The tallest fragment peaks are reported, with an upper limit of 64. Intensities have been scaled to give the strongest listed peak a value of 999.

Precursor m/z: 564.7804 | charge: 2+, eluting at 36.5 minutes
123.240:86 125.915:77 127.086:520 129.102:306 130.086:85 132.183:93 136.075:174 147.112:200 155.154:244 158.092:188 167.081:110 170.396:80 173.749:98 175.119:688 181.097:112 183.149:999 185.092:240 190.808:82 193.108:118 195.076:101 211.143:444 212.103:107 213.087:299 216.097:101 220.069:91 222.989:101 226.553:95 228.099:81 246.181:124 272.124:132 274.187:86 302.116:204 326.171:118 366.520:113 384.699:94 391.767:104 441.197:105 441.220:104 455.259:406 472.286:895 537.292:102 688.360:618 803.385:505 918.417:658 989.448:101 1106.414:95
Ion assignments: 158.092 = y1-17, 175.119 = y1, 183.149 = a2, 211.143 = b2, 274.187 = y2, 326.171 = b3, 441.197 = b4, 455.259 = y4-17, 472.286 = y4, 688.360 = y6, 803.385 = y7, 918.417 = y8, 989.448 = y9
Suggested sequence: [Delta:H(2)C(2)]-LADDSEPTVR [highly likely, 85%]
Modified residues: an acetaldehyde adduct on the N-terminus | Mass error: +0.3 ppm | Explained intensity: 55% | Bond coverage: 7 of 9 | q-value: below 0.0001 | Protein: Serine/threonine-protein phosphatase 4 regulatory subunit 1 (PPP4R1, Q8TF05) | Protein's organism: Homo sapiens | Measured neutral mass: 1127.546 Da

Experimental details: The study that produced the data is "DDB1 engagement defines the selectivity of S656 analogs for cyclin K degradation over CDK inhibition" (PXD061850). The origin of the sample is Homo sapiens. OCI-AML5 cells treated with DMSO or 8 µM S656 for 5 h, lysed in Triton X-100 buffer, trypsin digested; Q Exactive HF with FAIMS stepping six compensation voltages, m/z 540-661 window; PEAKS X Pro and DEP analysis. Sample details: strain: OCI-AML5; material: cells. Digestion was done with trypsin. MS2 spectra: HCD, acquired on Q Exactive HF.